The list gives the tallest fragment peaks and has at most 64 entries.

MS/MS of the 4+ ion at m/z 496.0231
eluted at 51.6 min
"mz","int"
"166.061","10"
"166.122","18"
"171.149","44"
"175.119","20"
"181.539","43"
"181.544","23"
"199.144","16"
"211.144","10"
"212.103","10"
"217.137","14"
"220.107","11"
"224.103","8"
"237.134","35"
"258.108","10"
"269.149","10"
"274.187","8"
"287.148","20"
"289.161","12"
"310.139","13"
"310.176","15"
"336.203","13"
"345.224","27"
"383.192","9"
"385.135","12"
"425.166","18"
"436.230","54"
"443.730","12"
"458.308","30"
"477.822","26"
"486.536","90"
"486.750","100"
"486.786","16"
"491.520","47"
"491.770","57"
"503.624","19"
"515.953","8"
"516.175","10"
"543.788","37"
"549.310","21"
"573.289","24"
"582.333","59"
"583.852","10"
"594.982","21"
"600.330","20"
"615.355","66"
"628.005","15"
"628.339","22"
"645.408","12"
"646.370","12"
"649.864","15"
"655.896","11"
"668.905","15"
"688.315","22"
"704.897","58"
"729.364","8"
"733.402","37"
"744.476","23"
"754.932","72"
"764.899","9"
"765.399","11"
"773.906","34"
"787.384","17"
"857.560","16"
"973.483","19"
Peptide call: no reliable match
Precursor neutral mass: 1980.063 Da

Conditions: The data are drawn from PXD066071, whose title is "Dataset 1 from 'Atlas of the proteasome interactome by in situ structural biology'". Sample from Homo sapiens. The sample: treatment: in situ SDA crosslinking with UV; fraction: SEC fraction 7. enzyme=trypsin. Mass spectrometer used: Orbitrap Eclipse.